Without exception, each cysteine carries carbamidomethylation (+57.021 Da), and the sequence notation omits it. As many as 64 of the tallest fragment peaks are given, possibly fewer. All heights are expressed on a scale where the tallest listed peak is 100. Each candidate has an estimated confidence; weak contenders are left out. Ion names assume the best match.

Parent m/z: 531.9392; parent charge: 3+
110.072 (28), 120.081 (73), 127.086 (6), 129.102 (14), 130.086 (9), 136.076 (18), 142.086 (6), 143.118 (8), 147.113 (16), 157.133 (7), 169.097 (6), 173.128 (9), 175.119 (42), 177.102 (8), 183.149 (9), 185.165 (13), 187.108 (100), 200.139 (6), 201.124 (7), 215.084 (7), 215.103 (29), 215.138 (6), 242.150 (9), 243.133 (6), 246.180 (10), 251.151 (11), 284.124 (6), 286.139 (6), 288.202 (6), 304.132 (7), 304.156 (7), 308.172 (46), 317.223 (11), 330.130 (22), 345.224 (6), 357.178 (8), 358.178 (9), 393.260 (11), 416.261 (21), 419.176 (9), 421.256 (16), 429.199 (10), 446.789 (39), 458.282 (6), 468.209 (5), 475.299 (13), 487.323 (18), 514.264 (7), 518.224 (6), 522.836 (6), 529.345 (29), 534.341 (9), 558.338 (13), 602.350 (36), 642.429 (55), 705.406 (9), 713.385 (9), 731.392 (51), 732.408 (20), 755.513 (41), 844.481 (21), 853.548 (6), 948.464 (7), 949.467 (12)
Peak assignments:
m/z 147.113: y1
m/z 246.180: y2
m/z 487.323: y5
m/z 602.350: y6
m/z 731.392: y7
m/z 844.481: y8
m/z 215.103: b2
m/z 330.130: b3
m/z 429.199: b4
m/z 129.102: y1-H2O
m/z 130.086: y1-NH3
m/z 713.385: y7-H2O
m/z 187.108: a2
m/z 242.150: internal GLA
m/z 286.139: internal DGL
m/z 357.178: internal DGLA
m/z 120.081: imm. F
Leading candidate: DVDVSSFLEDGLAVK
Match probability: 99%
Mods: none; Calculated mass: 1592.7934 Da; Precursor mass error: +1.5 ppm; Bonds covered: 9 of 14; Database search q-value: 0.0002; Measured neutral mass: 1592.796 Da; Order not fixed by the main ion series: D1-V2, S5-F7, G11-A13

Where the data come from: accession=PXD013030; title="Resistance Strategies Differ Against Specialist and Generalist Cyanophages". Sample details: organism: Synechococcus; treatment: cyanophage infection. The protein sample was treated with trypsin for digestion. Precursors were fragmented using HCD; instrument: Q Exactive.